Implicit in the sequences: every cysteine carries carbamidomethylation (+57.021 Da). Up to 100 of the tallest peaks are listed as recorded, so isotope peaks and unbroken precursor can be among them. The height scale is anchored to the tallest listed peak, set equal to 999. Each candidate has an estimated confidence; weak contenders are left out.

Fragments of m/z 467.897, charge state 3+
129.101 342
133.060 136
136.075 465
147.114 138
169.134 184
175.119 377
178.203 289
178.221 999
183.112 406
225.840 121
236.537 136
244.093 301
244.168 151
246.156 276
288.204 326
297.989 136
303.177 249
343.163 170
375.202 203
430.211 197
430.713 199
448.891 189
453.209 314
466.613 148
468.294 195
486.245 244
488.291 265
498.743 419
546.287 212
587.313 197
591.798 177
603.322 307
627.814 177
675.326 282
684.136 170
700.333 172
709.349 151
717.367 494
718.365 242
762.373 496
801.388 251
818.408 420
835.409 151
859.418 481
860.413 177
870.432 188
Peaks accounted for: 136.075 -> imm Y, 175.119 -> y1, 288.204 -> y2, 430.211 -> y7++, 430.713 -> y7++ M+1, 498.743 -> y8++, 546.287 -> y4, 675.326 -> y5, 709.349 -> b5-H2O, 762.373 -> y6, 859.418 -> y7
Interpretation: YK(gg)HPSEEELR
Assignment confidence: 99%
Elemental formula: C60H92N18O21 | Explained intensity: 29% | Cleavages seen: 7 of 9 | Taxon: Homo sapiens | Measured neutral mass: 1400.669 Da | Order taken from the database: Y1-K2

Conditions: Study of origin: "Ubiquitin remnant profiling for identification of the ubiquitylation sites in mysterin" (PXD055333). Species: Homo sapiens. Sample conditions: strain: HEK293T; material: cells; genotype: mysterin RING finger and ATPase mutant (H4014N/K2426A/K2775A) overexpression; extract: K-ε-GG ubiquitin remnant peptide enrichment. Protease: trypsin. For these measurements the instrument was Orbitrap Fusion Lumos and fragmentation was done by HCD.